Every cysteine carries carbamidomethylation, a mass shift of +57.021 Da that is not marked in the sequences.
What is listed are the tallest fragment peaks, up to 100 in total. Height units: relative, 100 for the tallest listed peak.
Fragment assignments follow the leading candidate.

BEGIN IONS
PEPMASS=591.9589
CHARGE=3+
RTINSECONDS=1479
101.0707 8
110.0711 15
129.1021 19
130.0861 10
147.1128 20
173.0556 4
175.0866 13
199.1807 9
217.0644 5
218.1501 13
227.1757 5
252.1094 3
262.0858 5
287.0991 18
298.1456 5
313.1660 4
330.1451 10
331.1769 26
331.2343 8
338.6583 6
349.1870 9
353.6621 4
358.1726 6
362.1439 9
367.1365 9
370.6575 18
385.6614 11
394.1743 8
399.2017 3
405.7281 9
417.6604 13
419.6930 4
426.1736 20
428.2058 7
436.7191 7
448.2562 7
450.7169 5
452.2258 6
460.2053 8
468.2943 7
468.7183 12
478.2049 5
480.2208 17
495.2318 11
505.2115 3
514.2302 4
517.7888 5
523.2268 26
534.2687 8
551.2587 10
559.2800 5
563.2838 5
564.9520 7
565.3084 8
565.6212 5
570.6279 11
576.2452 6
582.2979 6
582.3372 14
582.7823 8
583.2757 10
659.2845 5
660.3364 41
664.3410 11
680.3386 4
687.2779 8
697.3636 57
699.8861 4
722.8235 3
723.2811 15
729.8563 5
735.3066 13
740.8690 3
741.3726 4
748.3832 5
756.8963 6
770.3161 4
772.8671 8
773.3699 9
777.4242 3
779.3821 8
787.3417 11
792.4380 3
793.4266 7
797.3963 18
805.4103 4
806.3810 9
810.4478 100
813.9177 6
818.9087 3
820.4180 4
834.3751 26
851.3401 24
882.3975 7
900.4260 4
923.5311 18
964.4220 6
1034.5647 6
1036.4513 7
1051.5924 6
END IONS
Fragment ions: 147.1128 y1 +K; 218.1501 y2 +A; 331.2343 y3 +L; 468.2943 y4 +H; 582.3372 y5 +N; 697.3636 y6 +D; 349.1870 y6++; 810.4478 y7 +I; 405.7281 y7++; 923.5311 y8 +I; 1051.5924 y9 +Q; 756.8963 y13++; 813.9177 y14++ +N; 262.0858 b2 +M[Oxidation]N; 505.2115 b4 +DK; 576.2452 b5 +A; 723.2811 b6 +M[Oxidation]; 362.1439 b6++; 851.3401 b7 +Q; 426.1736 b7++; 964.4220 b8 +I; 129.1021 y1-H2O; 130.0861 y1-NH3; 565.3084 y5-NH3; 680.3386 y6-NH3; 792.4380 y7-H2O; 793.4266 y7-NH3; 1034.5647 y9-NH3; 517.7888 y9-NH3++; 748.3832 y13-NH3++; 805.4103 y14-NH3++; 659.2845 b6-CH4SO; 787.3417 b7-CH4SO; 417.6604 b7-NH3++; 900.4260 b8-CH4SO; 570.6279 parent-CH4SO+++; 199.1807 internal-II-CO; 227.1757 internal-II; 252.1094 internal-NH; 358.1726 internal-NDK; 367.1365 internal-DNH; 480.2208 internal-IDNH; 101.0707 immonium Q; 110.0711 immonium H
Best match: M[Oxidation]NDKAM[Oxidation]QIIDNHLAK (0.99)
Mods: oxidation on M1 and oxidation on M6
Calculated mass: 1772.8549 Da
Precursor error: -0.0 ppm
Explained intensity: 52%
Bond coverage: 13 of 14
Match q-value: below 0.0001
Precursor neutral mass: 1772.855 Da

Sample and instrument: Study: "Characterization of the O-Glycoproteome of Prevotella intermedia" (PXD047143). The material is from Prevotella intermedia ATCC 25611 = DSM 20706. Cells lysed and fractionated; SDS-PAGE into 12 gel segments, in-gel trypsin digestion; Dionex UHPLC with Orbitrap Fusion Lumos, FAIMS, HCD/CID/ETD/EThcD. Enzyme: trypsin. Instrument used: Orbitrap Fusion Lumos.